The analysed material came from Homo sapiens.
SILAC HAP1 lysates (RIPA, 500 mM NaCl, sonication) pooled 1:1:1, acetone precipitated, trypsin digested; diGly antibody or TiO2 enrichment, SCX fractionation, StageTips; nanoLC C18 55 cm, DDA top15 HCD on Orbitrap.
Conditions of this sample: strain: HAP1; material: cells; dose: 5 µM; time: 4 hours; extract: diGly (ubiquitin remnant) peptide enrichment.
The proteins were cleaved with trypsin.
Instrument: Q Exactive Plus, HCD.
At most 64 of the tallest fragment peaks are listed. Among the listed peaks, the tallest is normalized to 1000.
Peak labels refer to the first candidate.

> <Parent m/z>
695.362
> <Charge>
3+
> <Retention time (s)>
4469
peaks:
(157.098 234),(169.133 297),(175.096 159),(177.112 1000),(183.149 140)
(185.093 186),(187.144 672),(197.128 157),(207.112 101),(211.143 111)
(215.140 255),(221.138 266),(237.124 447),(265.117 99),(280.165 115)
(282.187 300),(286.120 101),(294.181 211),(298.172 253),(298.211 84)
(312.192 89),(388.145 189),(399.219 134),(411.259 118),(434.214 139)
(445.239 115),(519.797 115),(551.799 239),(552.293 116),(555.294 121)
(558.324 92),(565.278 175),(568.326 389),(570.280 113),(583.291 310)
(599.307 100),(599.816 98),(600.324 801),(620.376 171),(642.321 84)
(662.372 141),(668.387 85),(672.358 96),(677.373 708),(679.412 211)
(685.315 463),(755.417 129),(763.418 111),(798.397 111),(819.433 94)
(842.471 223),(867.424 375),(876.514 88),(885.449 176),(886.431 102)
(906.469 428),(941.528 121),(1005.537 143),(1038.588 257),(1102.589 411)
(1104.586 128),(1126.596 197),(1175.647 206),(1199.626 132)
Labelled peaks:
- y2 +FK[Label:2H(4)], 298.211
- y3 +M[Oxidation], 445.239
- y4 +L, 558.324
- y5 +N, 672.358
- y6 +F, 819.433
- y7 +S, 906.469
- y8 +V, 1005.537
- y9 +P, 1102.589
- y9++, 551.799
- y10 +P, 1199.626
- y10++, 600.324
- b2 +SP, 185.093
- b3 +I, 298.172
- b4 +T, 399.219
- b6 +GN, 570.280
- b7 +D, 685.315
- b8 +L, 798.397
- b9 +S, 885.449
- y7-CH4SO, 842.471
- y9-CH4SO, 1038.588
- y9-CH4SO++, 519.797
- y10-CH4SO++, 568.326
- b3-H2O, 280.165
- b9-H2O, 867.424
- a2, 157.098
- internal PPV, 294.181
- internal PIT, 312.192
- internal TGND, 388.145
- internal PPVSFN, 642.321
Possible sequences:
1) SPITGNDLSPPVSFNLM[Oxidation]FK[Label:2H(4)] - very high
Modifications: oxidation on M17 and a SILAC label on K19
Chemical formula: C94H142[2H]4N22O29S
Calculated mass: 2083.0598 Da
Share of listed intensity explained: 45%
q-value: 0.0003
From protein: Glycine--tRNA ligase (GARS1, P41250)
Position in protein: 265-283
Taxon: Homo sapiens
Neutral mass: 2083.064 Da